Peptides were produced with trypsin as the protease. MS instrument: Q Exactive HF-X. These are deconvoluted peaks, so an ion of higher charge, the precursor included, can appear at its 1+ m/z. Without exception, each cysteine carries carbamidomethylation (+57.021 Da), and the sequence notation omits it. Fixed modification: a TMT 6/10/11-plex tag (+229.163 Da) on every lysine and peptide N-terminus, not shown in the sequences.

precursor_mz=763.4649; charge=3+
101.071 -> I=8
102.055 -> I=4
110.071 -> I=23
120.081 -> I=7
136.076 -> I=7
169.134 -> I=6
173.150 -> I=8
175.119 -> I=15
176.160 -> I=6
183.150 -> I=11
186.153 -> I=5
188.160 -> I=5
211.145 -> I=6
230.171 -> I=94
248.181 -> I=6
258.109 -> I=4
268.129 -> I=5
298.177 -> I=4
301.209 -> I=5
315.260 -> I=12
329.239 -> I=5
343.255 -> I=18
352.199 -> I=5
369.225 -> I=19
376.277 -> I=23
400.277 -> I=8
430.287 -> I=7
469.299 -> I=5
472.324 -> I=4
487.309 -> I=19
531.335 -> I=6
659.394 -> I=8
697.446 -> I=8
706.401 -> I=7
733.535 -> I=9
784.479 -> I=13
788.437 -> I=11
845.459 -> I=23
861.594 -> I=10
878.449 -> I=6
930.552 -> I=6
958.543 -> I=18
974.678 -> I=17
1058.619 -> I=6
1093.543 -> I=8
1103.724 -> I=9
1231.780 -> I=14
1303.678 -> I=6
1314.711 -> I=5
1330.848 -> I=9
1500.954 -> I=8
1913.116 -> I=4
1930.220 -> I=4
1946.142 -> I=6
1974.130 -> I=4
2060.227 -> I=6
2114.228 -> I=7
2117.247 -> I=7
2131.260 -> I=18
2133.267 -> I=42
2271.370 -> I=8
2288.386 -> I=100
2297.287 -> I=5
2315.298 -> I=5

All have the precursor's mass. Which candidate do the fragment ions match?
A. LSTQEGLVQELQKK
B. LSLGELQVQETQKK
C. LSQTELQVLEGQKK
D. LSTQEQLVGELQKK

A, i.e. LSTQEGLVQELQKK. Matching b and y ions: 18 for A, 7 for B, 10 for C and 14 for D.

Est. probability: 0.99
Ions assigned: Imm-Q (101.07), Imm-E (102.06), intact tag (230.17), a1+ (315.26), b1+ (343.26), y1+ (376.28), b2+ (430.29), b3+ (531.34), b4+ (659.39), y2+ (733.54), b5+ (788.44), b6+ (845.46), y3+ (861.59), a7+ (930.55), b7+ (958.54), y4+ (974.68), y5+ (1103.72), y6+ (1231.78), b10+ (1314.71), y7+ (1330.85), y9+ (1500.95), b13+ (1913.12), y13+ (1946.14), precursor+ (2288.39)